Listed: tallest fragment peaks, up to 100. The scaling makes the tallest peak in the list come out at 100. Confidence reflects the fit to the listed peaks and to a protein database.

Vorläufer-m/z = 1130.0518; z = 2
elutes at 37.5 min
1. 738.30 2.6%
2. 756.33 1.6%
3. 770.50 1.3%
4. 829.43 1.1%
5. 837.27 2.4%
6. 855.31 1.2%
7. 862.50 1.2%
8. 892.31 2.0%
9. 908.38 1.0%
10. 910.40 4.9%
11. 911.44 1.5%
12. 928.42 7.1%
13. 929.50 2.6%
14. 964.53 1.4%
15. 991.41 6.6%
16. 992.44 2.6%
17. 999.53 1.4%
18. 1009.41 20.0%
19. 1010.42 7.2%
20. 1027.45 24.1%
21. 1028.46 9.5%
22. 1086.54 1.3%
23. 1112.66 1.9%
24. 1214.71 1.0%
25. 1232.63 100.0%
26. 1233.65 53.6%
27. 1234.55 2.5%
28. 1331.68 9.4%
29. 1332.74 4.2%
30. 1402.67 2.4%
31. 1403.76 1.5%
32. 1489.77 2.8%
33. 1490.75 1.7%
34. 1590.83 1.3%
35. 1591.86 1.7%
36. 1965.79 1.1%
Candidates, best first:
* VGDSYFTSAVPPEC(cam)SAALLFK	very likely, 90%
Explained intensity: 86%; Cleavages seen: 4 of 20; From protein: Putative lipoprotein LprH (lprH, P9WK43); Position in protein: 76-96; Neutral mass: 2258.089 Da; Order taken from the database: V1-T7, P11-K21
Assignments:
  1232.63 y11
  1233.65 y11 isotope
  1027.45 b10
  1009.41 b10-H2O
  1028.46 b10 isotope
  1331.68 y12
  1010.42 b10-H2O isotope
  928.42 b9
  910.40 b9-H2O
  1489.77 y14
  929.50 b9 isotope
  1402.67 y13
  1490.75 y14 isotope
  1403.76 y13 isotope
  911.44 b9-H2O isotope

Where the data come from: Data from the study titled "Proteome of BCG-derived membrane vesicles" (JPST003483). Taxon: Mycobacterium tuberculosis variant bovis BCG. The proteomes of membrane vesicles (extracellular vesicles) from Mycobacterium bovis BCG were compared between two culture conditions: static culture in Sauton's medium, used for vaccine production, and planktonic culture in Mueller-Hinton II broth. Two samples came from each condition. The sample: strain: BCG; material: membrane vesicles; extract: SDS-PAGE in-gel tryptic digest. The protein sample was treated with trypsin for digestion. Acquisition instrument: LTQ Orbitrap Velos Pro. Expect fragment mass errors of up to 0.5 m/z.